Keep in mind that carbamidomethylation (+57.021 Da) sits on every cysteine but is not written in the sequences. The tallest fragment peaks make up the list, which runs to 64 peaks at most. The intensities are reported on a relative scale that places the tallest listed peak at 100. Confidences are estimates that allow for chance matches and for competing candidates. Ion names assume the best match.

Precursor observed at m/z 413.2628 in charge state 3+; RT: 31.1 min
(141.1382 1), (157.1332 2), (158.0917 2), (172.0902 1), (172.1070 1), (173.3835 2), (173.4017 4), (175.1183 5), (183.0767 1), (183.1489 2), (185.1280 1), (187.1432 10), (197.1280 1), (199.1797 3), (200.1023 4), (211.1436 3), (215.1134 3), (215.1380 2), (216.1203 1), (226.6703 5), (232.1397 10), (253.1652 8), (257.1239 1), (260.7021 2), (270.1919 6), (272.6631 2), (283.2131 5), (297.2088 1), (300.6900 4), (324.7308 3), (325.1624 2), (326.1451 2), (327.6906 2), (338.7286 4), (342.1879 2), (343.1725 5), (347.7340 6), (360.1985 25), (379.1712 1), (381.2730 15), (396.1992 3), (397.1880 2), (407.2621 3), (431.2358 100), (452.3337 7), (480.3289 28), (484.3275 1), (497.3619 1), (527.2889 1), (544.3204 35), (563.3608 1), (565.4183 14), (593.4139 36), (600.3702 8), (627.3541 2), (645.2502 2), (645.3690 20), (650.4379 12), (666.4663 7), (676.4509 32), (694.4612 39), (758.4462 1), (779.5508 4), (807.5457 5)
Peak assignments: 157.1332 is int IA-CO | 158.0917 is y1-NH3 | 172.0902 is y3-NH3^2 | 172.1070 is int AQ-CO | 175.1183 is y1 | 183.1489 is int PL-CO | 185.1280 is int IA | 187.1432 is int LT-CO | 197.1280 is int LT-H2O | 200.1023 is int AQ | 211.1436 is int PL | 215.1134 is y2-NH3 | 215.1380 is int LT | 216.1203 is y4^2 | 232.1397 is y2 | 253.1652 is b2-NH3 | 257.1239 is int AQG | 270.1919 is b2 | 272.6631 is y5^2 | 297.2088 is b5^2 | 338.7286 is b6-H2O^2 | 342.1879 is y3-H2O | 343.1725 is y3-NH3 | 347.7340 is b6^2 | 360.1985 is y3 | 407.2621 is precursor-H2O^3 | 431.2358 is y4 | 452.3337 is a4 | 480.3289 is b4 | 527.2889 is y5-NH3 | 544.3204 is y5 | 565.4183 is a5 | 593.4139 is b5 | 627.3541 is y6-H2O | 645.3690 is y6 | 666.4663 is a6 | 676.4509 is b6-H2O | 694.4612 is b6 | 758.4462 is y7 | 779.5508 is a7 | 807.5457 is b7
Peptide: LRPLLTIAQGR, probability 99%
PTMs: none
Elemental formula: C55H100N18O14
Monoisotopic mass: 1236.7666 Da
Error: -0.1 ppm
Source protein: Ycf48-like protein (FEAC_23920, A0A0D8FUA9)
Protein positions: 110-120
Protein's organism: Ferrimicrobium acidiphilum
Neutral mass: 1236.767 Da
Order taken from the database: L1-R2, P3-L4

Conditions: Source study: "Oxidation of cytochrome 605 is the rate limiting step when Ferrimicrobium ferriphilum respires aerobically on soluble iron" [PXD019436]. Sample: Ferrimicrobium acidiphilum DSM 19497. The sample: run type: fraction series; strain: DSM 19497; material: cells; fraction: basic reverse phase fraction 04. Digestion of the proteins employed trypsin. MS2 spectra: HCD, acquired on Orbitrap Fusion.